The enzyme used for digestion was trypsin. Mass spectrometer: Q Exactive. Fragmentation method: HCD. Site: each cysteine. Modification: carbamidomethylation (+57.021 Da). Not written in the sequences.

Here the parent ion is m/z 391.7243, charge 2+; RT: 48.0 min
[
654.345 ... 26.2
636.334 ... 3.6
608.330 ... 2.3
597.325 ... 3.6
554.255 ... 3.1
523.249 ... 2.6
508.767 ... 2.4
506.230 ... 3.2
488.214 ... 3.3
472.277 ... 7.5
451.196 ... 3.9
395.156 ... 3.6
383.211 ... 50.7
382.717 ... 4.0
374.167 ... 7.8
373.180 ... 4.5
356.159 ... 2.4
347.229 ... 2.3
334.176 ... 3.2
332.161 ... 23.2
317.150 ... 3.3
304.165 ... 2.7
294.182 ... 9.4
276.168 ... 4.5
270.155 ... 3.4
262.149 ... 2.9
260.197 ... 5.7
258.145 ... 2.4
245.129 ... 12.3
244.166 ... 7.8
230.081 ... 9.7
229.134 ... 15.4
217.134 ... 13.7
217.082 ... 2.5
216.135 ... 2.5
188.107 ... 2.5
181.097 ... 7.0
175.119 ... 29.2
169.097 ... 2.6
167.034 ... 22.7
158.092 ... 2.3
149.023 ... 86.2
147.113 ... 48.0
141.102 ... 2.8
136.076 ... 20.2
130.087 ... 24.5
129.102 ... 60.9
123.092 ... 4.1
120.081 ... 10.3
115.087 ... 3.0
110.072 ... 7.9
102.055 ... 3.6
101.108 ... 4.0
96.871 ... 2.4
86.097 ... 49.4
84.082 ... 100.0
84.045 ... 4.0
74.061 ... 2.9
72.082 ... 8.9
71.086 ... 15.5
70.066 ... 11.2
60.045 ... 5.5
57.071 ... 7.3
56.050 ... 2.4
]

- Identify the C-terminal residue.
  Lysine, written K.

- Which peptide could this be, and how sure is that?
  1. KGSYSLK | 0.95

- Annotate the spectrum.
  60.045 = immonium S | 84.082 = immonium K-NH3 | 86.097 = immonium L/I | 101.108 = a1 | 129.102 = y1-H2O | 130.087 = y1-NH3 | 136.076 = immonium Y | 147.113 = y1 | 169.097 = b2-NH3 | 260.197 = y2 | 347.229 = y3 | 382.717 = p-H2O²⁺ | 383.211 = p-NH3²⁺ | 395.156 = int GSYS | 506.230 = b5-NH3 | 523.249 = b5 | 597.325 = y5 | 636.334 = b6 | 654.345 = y6

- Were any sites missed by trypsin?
  missed=1; after K1.

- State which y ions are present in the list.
  y1, y2, y3, y5 and y6.

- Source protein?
  Protein WHI3 (WHI3, P34761), residues 99 to 105; number of other genes with the same peptide: 1.